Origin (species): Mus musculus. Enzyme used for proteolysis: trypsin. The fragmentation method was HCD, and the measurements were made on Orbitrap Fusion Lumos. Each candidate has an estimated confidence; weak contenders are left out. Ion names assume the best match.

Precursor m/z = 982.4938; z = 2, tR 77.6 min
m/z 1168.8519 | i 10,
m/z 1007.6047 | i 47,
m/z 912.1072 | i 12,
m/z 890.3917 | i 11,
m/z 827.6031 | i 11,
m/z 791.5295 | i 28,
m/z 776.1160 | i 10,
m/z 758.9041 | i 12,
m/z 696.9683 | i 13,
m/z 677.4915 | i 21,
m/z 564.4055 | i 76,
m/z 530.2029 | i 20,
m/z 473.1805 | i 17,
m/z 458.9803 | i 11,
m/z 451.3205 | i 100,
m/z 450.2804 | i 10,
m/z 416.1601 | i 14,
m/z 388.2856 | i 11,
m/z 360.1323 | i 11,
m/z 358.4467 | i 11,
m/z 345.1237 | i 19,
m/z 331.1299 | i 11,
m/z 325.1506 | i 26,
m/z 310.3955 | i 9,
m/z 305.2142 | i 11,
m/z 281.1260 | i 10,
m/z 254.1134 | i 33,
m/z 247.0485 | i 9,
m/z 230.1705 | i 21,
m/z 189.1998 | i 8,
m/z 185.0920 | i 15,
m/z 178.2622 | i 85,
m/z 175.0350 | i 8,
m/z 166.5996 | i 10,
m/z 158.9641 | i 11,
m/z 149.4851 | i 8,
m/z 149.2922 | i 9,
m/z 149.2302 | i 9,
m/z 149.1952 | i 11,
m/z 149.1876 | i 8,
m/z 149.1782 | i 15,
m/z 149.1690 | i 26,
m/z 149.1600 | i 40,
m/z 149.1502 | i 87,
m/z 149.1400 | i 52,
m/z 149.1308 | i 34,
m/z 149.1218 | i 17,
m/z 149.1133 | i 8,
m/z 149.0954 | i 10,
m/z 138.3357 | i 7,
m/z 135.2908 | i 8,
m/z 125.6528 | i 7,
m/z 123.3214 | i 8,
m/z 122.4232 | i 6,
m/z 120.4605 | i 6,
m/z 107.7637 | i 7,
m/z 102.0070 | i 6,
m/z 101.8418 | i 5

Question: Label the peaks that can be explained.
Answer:
- y1 +K[+304.2071], 451.32
- y2 +L, 564.41
- y3 +I, 677.49
- y4 +N, 791.53
- y6 +SE, 1007.60
- b2 +[+42.0106]-AA, 185.09
- b3 +C[+57.0215], 345.12
- b4 +A, 416.16
- b5 +G, 473.18
- b6 +G, 530.20
- internal AC[+57.0215]AG, 360.13
- tag ion, 305.21

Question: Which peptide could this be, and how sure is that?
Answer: [+42.0106]-AAC[+57.0215]AGGPGSWSENILK[+304.2071]
Probability: 0.90
Other candidates: nothing close

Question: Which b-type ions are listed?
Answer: b2, b3, b4, b5 and b6.

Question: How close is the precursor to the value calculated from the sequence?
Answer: Calc. m/z 982.4970, error -3.2 ppm.

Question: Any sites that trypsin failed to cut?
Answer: The peptide contains none.